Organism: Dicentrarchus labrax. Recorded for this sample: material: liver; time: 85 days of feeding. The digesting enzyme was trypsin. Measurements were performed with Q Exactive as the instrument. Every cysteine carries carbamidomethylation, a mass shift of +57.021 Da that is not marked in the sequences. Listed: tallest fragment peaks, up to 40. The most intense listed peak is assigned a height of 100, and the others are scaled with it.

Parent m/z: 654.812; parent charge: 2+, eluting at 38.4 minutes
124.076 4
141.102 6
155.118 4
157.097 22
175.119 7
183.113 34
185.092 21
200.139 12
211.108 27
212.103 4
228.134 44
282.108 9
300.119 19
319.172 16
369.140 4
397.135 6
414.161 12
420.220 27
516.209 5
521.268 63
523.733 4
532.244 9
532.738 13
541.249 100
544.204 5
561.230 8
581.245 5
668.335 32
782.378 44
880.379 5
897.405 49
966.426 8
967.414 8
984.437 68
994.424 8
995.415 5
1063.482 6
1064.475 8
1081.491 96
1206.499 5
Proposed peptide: INPSDNFTTGSR
Confidence: 99%
PTMs: none | Matched intensity: 88% | Bonds covered: 9 of 11 | Order not fixed by the main ion series: I1-N2, G10-S11
Explained peaks:
124.076 4 ?
141.102 6 ?
155.118 4 ?
157.097 22 int(PS-CO)
175.119 7 y1
183.113 34 ?
185.092 21 int(PS)
200.139 12 a2
211.108 27 b2-NH3
212.103 4 int(NP)
228.134 44 b2
282.108 9 int(PSD-H2O)
300.119 19 int(PSD)
319.172 16 y3
369.140 4 ?
397.135 6 ?
414.161 12 int(NPSD)
420.220 27 y4
516.209 5 ?
521.268 63 y5
523.733 4 ?
532.244 9 y10-H2O++
532.738 13 y10-NH3++
541.249 100 y10++
544.204 5 ?
561.230 8 int(PSDNF)
581.245 5 ?
668.335 32 y6
782.378 44 y7
880.379 5 y8-NH3
897.405 49 y8
966.426 8 y9-H2O
967.414 8 y9-NH3
984.437 68 y9
994.424 8 ?
995.415 5 ?
1063.482 6 y10-H2O
1064.475 8 ?
1081.491 96 y10
1206.499 5 ?